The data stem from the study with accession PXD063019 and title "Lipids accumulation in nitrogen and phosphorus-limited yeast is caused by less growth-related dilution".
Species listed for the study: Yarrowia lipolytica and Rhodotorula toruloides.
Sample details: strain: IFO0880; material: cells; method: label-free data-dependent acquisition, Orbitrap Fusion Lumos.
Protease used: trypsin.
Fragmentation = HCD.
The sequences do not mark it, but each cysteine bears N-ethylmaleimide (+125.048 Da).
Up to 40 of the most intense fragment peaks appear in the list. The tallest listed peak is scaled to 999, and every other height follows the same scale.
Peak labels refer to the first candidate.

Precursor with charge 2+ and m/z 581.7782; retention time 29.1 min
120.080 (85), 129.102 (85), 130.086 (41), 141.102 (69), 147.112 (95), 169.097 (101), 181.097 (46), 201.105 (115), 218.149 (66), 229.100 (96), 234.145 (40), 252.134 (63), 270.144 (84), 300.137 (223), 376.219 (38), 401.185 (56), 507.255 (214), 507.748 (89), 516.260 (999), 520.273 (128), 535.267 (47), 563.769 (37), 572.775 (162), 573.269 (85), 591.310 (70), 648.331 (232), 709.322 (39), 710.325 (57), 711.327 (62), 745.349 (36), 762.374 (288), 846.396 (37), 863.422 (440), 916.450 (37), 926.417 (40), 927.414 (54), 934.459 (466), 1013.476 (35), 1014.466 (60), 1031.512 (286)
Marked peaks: y1-H2O at 129.10; y1-NH3 at 130.09; int(PA-CO) at 141.10; y1 at 147.11; int(PA) at 169.10; a2 at 201.11; y2 at 218.15; b2 at 229.10; int(PAT-H2O) at 252.13; int(PAT) at 270.14; b3 at 300.14; y4 at 376.22; b4 at 401.19; y12-H2O^2+ at 507.26; y12-NH3^2+ at 507.75; y12^2+ at 516.26; y6 at 520.27; prec-H2O^2+ at 572.78; prec-NH3^2+ at 573.27; y7 at 591.31; y8 at 648.33; y9-NH3 at 745.35; y9 at 762.37; y10-NH3 at 846.40; y10 at 863.42; y11-H2O at 916.45; y11 at 934.46; y12 at 1031.51
Top hit: MPATNGAGSSAAK - 99%
Modified residues: none
Chemical formula: C46H79N15O18S
Monoisotopic mass: 1161.5448 Da
Mass error: -2.6 ppm
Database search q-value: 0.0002
Order taken from the database: G8-S9, S10-A11